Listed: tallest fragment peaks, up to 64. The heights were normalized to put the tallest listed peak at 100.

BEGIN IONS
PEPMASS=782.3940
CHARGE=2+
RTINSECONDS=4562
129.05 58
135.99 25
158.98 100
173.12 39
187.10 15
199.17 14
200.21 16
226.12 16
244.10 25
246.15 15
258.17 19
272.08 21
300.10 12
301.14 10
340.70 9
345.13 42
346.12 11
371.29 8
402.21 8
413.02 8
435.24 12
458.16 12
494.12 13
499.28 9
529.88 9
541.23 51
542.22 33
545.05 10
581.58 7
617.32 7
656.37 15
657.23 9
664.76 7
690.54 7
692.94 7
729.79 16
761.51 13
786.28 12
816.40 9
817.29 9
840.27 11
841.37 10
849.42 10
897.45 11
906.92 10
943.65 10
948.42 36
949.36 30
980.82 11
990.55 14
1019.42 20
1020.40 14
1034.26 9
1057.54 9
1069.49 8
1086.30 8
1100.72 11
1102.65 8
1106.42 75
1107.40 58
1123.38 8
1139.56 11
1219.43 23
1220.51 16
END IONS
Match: SAWLSAYEDPVVAR (high, 99%)
Molecular formula: C71H106N18O22; Mass error: +0.3 ppm; Explained intensity: 35%; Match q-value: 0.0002; Measured neutral mass: 1562.773 Da; Order taken from the database: S1-L4, Y7-E8, P10-V11, A13-R14
Matched peaks: y2 = 246.15; y3 = 345.13; y5 = 541.23; y6 = 656.37; y8 = 948.42; y9 = 1019.42; y10 = 1106.42; b4 = 458.16; b5 = 545.05; b11 = 1219.43; immonium Y = 135.99; y9 isotope = 1020.40; y10 isotope = 1107.40; b11 isotope = 1220.51

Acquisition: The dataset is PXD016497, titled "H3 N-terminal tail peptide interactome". Species sampled: Xenopus laevis. The sample: material: egg extract; extract: biotinylated H3.3 N-terminal tail peptide pull-down, streptavidin beads. Digestion enzyme: trypsin. Recorded with HCD fragmentation (instrument: Orbitrap Fusion). Fragment tolerance: 0.5 m/z.